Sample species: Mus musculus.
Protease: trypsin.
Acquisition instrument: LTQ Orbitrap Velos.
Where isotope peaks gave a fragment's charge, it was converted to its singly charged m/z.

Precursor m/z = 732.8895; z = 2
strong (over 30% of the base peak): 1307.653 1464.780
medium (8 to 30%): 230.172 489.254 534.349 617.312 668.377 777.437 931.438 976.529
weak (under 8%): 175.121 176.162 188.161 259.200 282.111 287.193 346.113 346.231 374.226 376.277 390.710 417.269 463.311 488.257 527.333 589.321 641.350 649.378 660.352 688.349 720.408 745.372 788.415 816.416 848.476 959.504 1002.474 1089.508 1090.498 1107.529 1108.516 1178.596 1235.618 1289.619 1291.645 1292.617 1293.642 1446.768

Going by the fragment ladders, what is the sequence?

The precursor ion at m/z 732.8895 carries charge 2+, so its neutral mass is 1463.764 Da.

y ions read from the C-terminal end; the starting point is water plus a proton (19.018):
y1 376.277: +357.259 = K(+229.16)
y2 463.311: +87.034 = S
y3 534.349: +71.038 = A
y4 649.378: +115.029 = D
y5 720.408: +71.030 = A
y6 777.437: +57.029 = G
y7 848.476: +71.039 = A
y8 976.529: +128.053 = Q
y10 1178.596: +202.067 = a gap (could be A + M, or D + S, in either order)
What is left from the last y ion to MH+: 286.18 = G with the terminal +229.16

In the b series, reading runs from the N-terminus and begins at a proton (1.007):
b1 287.193: +286.186 = G with the terminal +229.16
b2 374.226: +87.033 = S
b3 489.254: +115.028 = D
b4 617.312: +128.058 = Q
b5 688.349: +71.037 = A
b6 745.372: +57.023 = G
b7 816.416: +71.044 = A
b8 931.438: +115.022 = D
b9 1002.474: +71.036 = A
b10 1089.508: +87.034 = S
Remainder from the last b ion to MH+ minus water: 357.25 = K(+229.16)

With a calculated mass of 1463.762 Da, [+229.1629]-GSDQAGADASK[+229.1629] is the matched peptide.

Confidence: firm
Ion assignments:
  230.17 intact tag
  259.20 a_1+
  287.19 b_1+
  346.23 a_2+
  374.23 b_2+
  376.28 y_1+
  463.31 y_2+
  489.25 b_3+
  534.35 y_3+
  589.32 a_4+
  617.31 b_4+
  649.38 y_4+
  660.35 a_5+
  688.35 b_5+
  720.41 y_5+
  745.37 b_6+
  777.44 y_6+
  788.42 a_7+
  816.42 b_7+
  848.48 y_7+
  931.44 b_8+
  959.50 y_8-NH3+
  976.53 y_8+
  1002.47 b_9+
  1089.51 b_10+
  1178.60 y_10+
  1464.78 precursor+